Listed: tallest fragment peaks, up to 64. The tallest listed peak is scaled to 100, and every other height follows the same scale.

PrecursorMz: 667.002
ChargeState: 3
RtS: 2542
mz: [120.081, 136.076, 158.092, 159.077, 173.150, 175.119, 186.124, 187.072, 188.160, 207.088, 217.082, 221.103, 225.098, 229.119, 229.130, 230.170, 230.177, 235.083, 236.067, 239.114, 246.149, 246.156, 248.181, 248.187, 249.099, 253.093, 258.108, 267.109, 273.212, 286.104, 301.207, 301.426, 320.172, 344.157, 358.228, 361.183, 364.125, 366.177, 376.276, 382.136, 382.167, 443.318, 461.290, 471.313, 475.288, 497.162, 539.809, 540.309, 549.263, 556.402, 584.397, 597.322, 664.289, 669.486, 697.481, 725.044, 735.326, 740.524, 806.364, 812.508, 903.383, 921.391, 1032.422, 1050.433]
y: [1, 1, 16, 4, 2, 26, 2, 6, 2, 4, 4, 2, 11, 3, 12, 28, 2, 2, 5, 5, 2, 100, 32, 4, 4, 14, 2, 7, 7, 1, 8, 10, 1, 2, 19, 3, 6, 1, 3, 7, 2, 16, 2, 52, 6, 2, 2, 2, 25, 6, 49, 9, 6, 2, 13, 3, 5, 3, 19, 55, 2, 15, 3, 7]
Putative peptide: (tmt)-AGLLLDHEDAADTSDAR (prob. 0.99)
PTMs: a TMT 6/10/11-plex tag on the N-terminus
Chemical formula: C80[13C]4H136N23[15N]O32
Share of listed intensity explained: 87%
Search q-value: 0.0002
From protein: Pericentrin (Pcnt, P48725)
Protein positions: 961-977
Precursor neutral mass: 1997.984 Da
Residues the ladder does not order: T13-S14
Peak labels: {"158.09": "y1-NH3", "159.08": "int(DA-CO)", "175.12": "y1", "187.07": "int(DA)", "217.08": "int(DT)", "225.10": "int(DH-CO)", "229.12": "int(LD)", "229.13": "y2-NH3", "230.17": "whole tag", "239.11": "int(HE-CO)", "246.16": "y2", "249.10": "int(HE-H2O)", "253.09": "int(DH)", "258.11": "int(DAA)", "267.11": "int(HE)", "273.21": "a1", "301.21": "b1", "344.16": "y3-NH3", "358.23": "b2", "361.18": "y3", "364.13": "int(DHE-H2O)", "366.18": "int(LDH)", "382.14": "int(DHE)", "443.32": "a3", "471.31": "b3", "475.29": "b7^2+", "497.16": "int(DHED)", "539.81": "b8^2+", "540.31": "b8^2+ M+1", "549.26": "y5", "556.40": "a4", "584.40": "b4", "597.32": "b9^2+", "664.29": "y6", "669.49": "a5", "697.48": "b5", "735.33": "y7", "806.36": "y8", "812.51": "b6", "903.38": "y9-H2O", "921.39": "y9", "1032.42": "y10-H2O", "1050.43": "y10"}

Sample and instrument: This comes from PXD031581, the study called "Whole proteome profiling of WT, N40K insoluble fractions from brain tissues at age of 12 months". The sample was sourced from Mus musculus. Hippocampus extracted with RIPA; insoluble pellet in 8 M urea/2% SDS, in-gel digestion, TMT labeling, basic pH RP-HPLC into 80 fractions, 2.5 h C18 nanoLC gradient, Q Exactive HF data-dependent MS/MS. Sample details: run type: fraction series; material: hippocampus; time: 12 months of age; extract: RIPA-insoluble fraction (8 M urea, 2% SDS); tmt mix: wild type and N40K transgenic; fraction: 35. The protease here was trypsin. The mass spectrometer used was Q Exactive HF, with HCD as the fragmentation method.